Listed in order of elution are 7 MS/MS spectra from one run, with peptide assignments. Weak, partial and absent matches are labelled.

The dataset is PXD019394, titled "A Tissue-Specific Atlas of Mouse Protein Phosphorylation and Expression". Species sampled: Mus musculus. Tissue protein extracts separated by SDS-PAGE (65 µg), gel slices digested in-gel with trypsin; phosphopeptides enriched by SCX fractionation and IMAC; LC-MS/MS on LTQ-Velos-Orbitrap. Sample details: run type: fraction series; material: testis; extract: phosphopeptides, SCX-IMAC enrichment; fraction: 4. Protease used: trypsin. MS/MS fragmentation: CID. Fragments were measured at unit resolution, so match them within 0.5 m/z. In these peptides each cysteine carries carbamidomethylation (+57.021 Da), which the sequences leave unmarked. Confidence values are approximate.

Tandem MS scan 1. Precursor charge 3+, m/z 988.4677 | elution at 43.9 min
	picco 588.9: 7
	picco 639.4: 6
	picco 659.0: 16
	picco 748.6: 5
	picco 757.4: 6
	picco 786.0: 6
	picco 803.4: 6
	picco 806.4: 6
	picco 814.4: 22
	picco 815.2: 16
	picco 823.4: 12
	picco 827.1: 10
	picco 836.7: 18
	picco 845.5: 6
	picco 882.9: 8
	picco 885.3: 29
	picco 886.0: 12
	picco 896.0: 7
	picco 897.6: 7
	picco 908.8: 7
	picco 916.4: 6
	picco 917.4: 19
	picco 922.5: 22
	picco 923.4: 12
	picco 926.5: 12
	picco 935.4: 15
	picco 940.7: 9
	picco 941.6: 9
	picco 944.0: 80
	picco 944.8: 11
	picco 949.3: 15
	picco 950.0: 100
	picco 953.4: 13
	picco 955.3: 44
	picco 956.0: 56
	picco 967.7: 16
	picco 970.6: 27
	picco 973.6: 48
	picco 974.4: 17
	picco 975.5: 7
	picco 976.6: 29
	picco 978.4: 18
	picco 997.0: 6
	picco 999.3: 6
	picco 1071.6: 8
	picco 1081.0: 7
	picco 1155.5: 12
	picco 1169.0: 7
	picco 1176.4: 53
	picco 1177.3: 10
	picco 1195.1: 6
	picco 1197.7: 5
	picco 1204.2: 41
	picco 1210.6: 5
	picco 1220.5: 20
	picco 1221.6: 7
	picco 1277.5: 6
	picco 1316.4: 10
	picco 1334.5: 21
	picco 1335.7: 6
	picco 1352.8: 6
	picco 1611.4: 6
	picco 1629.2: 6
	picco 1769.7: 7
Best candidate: LS[Phospho]VGSVSSRPST[Phospho]PTLGTPTPQTMSVSTK (very low); LSVGS[Phospho]VSSRPST[Phospho]PTLGTPTPQTMSVSTK (very low); LSVGSVS[Phospho]SRPST[Phospho]PTLGTPTPQTMSVSTK (very low); LS[Phospho]VGS[Phospho]VSSRPSTPTLGTPTPQTMSVSTK (very low)
Matched peaks (first sequence): {"y11^2": 588.9, "y12^2": 639.4, "b15-H2O^2": 806.4, "y16-H2O^2 or y23^3": 814.4, "y16^2": 823.4, "b17-H3PO4^2": 845.5, "b17-H2O^2": 885.3, "b9-H2O": 935.4, "b9": 953.4, "prec-H3PO4^3": 956.0, "y9": 978.4, "y19-H2O^2": 997.0, "y11": 1176.4, "y11 iso1": 1177.3, "y23^2 or b12-H3PO4": 1220.5, "y12": 1277.5, "y13-H2O": 1316.4, "y13": 1334.5, "b17-H2O": 1769.7}

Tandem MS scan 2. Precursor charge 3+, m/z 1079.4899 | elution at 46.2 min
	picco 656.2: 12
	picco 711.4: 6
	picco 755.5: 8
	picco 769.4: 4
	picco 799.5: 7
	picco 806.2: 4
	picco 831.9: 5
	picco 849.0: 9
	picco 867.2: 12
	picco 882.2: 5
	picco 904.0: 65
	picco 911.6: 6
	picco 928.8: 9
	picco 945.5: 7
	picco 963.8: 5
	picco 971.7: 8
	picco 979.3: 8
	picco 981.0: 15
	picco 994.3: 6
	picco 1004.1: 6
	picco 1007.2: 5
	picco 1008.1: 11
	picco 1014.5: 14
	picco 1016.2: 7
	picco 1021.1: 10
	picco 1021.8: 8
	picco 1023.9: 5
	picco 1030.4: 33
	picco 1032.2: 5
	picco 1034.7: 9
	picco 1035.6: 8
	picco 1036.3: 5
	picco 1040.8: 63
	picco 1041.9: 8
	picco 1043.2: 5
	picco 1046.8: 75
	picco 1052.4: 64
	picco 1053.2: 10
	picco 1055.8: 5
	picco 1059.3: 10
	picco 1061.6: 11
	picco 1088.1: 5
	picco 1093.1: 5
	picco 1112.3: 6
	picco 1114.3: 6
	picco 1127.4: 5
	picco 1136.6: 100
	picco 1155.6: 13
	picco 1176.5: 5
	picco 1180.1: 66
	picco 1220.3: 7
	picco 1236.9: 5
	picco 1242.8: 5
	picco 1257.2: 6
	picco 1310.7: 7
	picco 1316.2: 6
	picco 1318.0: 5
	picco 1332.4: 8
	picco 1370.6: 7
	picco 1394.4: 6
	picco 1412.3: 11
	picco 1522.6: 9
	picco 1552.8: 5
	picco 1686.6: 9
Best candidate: TVS[Phospho]ETS[Phospho]LSPAPSLPEAAQRPEEPVPEAMR (very low); TVS[Phospho]ET[Phospho]SLSPAPSLPEAAQRPEEPVPEAMR (very low); T[Phospho]VSETS[Phospho]LSPAPSLPEAAQRPEEPVPEAMR (very low); T[Phospho]VSET[Phospho]SLSPAPSLPEAAQRPEEPVPEAMR (very low)
Matched peaks (first sequence): {"y11^2": 656.2, "y13^2 or b14-H2O^2": 755.5, "y7": 799.5, "b8-H3PO4": 867.2, "y16^2": 904.0, "y18^2": 1004.1, "prec-H3PO4^3": 1046.8, "y19^2": 1052.4, "y20^2": 1088.1, "y21^2": 1136.6, "y22^2": 1180.1, "y23^2": 1236.9, "y11": 1310.7, "y25^2": 1370.6, "b28-H2O^2": 1522.6}

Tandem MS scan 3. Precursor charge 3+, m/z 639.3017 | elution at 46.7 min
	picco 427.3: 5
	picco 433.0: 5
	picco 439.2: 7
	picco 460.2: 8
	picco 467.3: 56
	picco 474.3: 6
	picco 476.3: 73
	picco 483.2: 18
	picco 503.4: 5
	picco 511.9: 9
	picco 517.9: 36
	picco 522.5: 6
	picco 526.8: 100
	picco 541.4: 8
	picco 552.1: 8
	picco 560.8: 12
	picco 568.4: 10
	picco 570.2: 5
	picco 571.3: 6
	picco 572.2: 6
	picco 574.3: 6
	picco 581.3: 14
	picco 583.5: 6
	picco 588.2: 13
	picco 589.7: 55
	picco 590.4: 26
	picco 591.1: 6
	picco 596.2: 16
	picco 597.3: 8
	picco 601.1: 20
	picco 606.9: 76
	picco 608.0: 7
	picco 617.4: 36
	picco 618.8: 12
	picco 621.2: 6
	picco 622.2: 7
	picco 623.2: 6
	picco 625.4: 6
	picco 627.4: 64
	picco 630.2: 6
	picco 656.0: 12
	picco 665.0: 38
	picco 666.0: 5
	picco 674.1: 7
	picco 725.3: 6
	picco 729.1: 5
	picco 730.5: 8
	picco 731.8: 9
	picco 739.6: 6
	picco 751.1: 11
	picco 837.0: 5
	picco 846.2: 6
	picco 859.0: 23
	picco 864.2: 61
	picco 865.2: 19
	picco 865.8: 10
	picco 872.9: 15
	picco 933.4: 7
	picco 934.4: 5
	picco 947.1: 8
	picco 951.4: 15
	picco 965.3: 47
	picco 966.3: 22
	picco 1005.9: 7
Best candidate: GPASQFYITPNTSLS[Phospho]PR (high); GPASQFYITPNTS[Phospho]LSPR (very low)
Modifications: phosphorylation on S15 | Monoisotopic mass: 1914.8877 Da | Precursor mass error: -2.3 ppm | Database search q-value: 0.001 | Protein match: YLP motif-containing protein 1 (Ylpm1, D3YWX2) | Protein positions: 810-826
Matched peaks (first sequence): {"y8-H3PO4^2": 427.3, "y8^2": 476.3, "b9^2": 483.2, "y9^2": 526.8, "y4": 552.1, "b6-H2O": 570.2, "b6": 588.2, "prec-H3PO4^3": 606.9, "y5-H2O": 621.2, "y11^2": 665.0, "b14-H2O^2": 730.5, "b7": 751.1, "b8": 864.2, "b8 iso1": 865.2, "y8": 951.4, "b9": 965.3, "b9 iso1": 966.3}

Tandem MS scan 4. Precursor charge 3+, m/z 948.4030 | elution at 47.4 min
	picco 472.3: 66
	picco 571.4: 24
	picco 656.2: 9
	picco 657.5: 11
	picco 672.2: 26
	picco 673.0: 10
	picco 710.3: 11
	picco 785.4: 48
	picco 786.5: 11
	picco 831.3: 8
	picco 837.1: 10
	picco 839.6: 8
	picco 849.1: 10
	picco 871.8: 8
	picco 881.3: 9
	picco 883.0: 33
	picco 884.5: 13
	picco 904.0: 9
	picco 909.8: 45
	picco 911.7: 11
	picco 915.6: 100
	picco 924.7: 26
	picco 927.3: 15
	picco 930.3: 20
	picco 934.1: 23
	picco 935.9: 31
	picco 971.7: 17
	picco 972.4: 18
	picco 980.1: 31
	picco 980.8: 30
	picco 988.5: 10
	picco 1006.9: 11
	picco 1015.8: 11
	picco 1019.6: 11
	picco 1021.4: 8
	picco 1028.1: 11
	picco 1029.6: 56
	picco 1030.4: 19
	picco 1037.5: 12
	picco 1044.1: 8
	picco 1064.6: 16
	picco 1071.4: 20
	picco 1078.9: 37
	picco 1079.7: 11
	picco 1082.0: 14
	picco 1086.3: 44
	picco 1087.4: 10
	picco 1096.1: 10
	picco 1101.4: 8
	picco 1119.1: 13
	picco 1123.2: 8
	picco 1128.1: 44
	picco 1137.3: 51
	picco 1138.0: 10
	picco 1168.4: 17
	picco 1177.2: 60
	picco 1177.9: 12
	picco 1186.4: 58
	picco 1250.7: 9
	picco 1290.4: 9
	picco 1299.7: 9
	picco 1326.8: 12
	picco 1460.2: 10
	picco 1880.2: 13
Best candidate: AEALS[Phospho]S[Phospho]LHGDDQDSEDEVLTVPEVK (low); AEALS[Phospho]SLHGDDQDS[Phospho]EDEVLTVPEVK (very low); AEALSS[Phospho]LHGDDQDS[Phospho]EDEVLTVPEVK (very low)
Protein match: Cation-independent mannose-6-phosphate receptor (Igf2r, Q07113) | Protein positions: 2388-2412
Matched peaks (first sequence): {"y4": 472.3, "y5 or b10^2": 571.4, "y6": 672.2, "y7": 785.4, "y7 iso1": 786.5, "b15-H2O^2 or y23-H3PO4^3": 849.1, "y8": 884.5, "y16^2": 909.8, "y24^3": 924.7, "b17-NH3^2 or b17-H2O^2": 971.7, "b17^2": 980.1, "y18^2": 1006.9, "b18^2": 1029.6, "b19-H3PO4^2": 1037.5, "b19^2": 1086.3, "b10-H2O": 1123.2, "b20-H2O^2 or y10": 1128.1, "b20^2 or b21-H3PO4^2": 1137.3, "b21^2": 1186.4, "b23-H3PO4^2": 1250.7, "b23-H2O^2": 1290.4, "b23^2": 1299.7}

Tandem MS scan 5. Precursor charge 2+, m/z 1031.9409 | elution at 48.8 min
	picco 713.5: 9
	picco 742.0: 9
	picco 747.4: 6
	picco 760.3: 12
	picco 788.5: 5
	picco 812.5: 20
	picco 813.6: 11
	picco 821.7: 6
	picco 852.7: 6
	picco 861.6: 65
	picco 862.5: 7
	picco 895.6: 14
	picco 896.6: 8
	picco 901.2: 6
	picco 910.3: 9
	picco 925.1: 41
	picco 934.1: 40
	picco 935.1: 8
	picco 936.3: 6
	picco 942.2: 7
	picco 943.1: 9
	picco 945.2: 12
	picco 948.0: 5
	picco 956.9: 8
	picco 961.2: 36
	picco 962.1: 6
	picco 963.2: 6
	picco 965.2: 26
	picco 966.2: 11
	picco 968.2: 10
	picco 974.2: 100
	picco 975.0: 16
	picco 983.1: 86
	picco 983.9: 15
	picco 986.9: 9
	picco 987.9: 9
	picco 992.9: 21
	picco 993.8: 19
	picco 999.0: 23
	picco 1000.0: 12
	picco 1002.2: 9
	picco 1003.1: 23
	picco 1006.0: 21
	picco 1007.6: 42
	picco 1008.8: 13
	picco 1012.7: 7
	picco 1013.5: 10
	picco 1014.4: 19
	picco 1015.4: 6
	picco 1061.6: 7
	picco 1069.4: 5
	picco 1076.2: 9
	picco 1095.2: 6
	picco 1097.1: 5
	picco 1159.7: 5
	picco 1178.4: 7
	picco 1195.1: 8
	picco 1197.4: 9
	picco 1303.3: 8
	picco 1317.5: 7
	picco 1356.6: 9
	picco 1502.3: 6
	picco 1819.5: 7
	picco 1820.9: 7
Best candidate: SSS[Phospho]PTS[Phospho]PTRLEAQMWPK (low); SSSPT[Phospho]S[Phospho]PTRLEAQMWPK (very low); SSS[Phospho]PTSPT[Phospho]RLEAQMWPK (very low); S[Phospho]SSPTS[Phospho]PTRLEAQMWPK (very low)
Protein match: Uncharacterized protein C19orf44 homolog (Q922C1) | Protein positions: 375-391
Matched peaks (first sequence): {"y12-H3PO4^2": 713.5, "y6": 760.3, "y14-H3PO4^2": 812.5, "y14^2 or b15-H3PO4^2": 861.6, "b15^2 or b16-H3PO4^2": 910.3, "y15^2": 945.2, "prec-H3PO4^2": 983.1, "y11 or b12-H2O": 1356.6}

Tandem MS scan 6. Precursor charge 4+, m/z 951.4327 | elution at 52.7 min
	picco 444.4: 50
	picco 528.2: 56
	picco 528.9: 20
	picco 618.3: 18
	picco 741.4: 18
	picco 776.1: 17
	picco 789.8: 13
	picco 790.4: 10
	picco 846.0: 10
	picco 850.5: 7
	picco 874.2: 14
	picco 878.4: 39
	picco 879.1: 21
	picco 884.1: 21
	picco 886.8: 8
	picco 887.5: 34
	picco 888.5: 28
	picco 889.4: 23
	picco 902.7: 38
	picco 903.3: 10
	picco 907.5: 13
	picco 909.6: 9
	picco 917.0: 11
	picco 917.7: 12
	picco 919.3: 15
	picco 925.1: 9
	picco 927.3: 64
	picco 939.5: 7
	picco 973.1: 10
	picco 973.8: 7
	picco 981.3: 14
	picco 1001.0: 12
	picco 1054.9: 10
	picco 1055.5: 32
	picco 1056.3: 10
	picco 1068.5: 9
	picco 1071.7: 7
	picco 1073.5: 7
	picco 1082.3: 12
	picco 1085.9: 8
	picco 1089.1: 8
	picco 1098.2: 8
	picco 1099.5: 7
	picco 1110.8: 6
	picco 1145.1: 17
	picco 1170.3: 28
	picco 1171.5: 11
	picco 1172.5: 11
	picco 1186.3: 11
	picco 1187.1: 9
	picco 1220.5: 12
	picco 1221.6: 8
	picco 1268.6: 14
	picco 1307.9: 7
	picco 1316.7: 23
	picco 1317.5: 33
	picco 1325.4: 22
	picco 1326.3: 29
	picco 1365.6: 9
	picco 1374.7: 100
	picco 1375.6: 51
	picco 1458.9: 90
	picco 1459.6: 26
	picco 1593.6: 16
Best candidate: ASVLGLGDGEEAAPPLRS[Phospho]DPEGGDS[Phospho]PLPAPGDPLTCK (high)
Modifications: phosphorylation on S18 and phosphorylation on S25 | Monoisotopic mass: 3801.6846 Da | Precursor mass error: +4.5 ppm | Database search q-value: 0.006 | Protein match: Zinc finger protein 687 (Znf687, Q9D2D7) | Protein positions: 1167-1203
Matched peaks: {"y8^2": 444.4, "y10^2": 528.2, "y5": 618.3, "y21^3": 776.1, "y7": 790.4, "y24^3": 878.4, "y8": 887.5, "b19-H3PO4^2": 909.6, "prec-H3PO4^4": 927.3, "y10": 1055.5, "y10 iso1": 1056.3, "b21^2": 1071.7, "y20^2": 1085.9, "b12": 1099.5, "y33^3": 1145.1, "b24^2": 1186.3, "y23^2": 1268.6, "y24^2": 1317.5, "b27-H2O^2": 1365.6, "b27^2": 1374.7, "b29^2": 1458.9, "b32^2": 1593.6}

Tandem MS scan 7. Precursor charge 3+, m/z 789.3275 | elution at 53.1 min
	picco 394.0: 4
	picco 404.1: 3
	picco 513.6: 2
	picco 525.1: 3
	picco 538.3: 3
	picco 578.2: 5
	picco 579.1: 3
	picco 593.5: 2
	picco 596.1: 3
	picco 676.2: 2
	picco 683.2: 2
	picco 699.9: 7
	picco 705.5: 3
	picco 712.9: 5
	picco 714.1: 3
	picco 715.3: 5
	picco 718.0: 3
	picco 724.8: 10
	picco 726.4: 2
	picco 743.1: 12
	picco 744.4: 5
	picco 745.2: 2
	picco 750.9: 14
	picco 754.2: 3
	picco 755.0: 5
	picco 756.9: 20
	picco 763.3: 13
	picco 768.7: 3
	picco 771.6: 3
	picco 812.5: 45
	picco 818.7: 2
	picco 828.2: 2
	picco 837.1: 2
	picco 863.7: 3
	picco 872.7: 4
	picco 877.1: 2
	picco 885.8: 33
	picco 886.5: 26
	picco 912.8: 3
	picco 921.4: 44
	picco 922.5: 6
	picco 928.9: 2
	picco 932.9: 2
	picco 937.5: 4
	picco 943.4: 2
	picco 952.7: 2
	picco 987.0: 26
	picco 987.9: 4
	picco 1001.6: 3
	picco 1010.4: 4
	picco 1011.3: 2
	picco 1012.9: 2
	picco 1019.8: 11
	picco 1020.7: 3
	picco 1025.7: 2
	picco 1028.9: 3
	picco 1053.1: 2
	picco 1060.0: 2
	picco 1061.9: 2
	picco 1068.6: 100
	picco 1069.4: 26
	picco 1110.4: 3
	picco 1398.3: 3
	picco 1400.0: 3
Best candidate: TEYMAFPKPFES[Phospho]SSS[Phospho]LGAEK (very low); TEYMAFPKPFES[Phospho]SS[Phospho]SLGAEK (very low); TEYMAFPKPFES[Phospho]S[Phospho]SSLGAEK (very low); TEYMAFPKPFESS[Phospho]S[Phospho]SLGAEK (very low)
Protein match: Pericentriolar material 1 protein (Pcm1, Q9R0L6) | Protein positions: 1171-1190
Matched peaks (first sequence): {"b3": 394.0, "y4": 404.1, "b4": 525.1, "b5": 596.1, "y12^2": 699.9, "b6": 743.1, "prec-H3PO4^3": 756.9, "y14-H3PO4^2": 763.3, "y14^2": 812.5, "y15-H3PO4^2": 837.1, "y16-H3PO4^2": 872.7, "y15^2": 885.8, "y16^2": 921.4, "b16-H3PO4^2": 932.9, "y17^2": 987.0, "b17^2": 1010.4, "y18-H3PO4^2": 1019.8, "y18^2": 1068.6, "b19^2": 1110.4}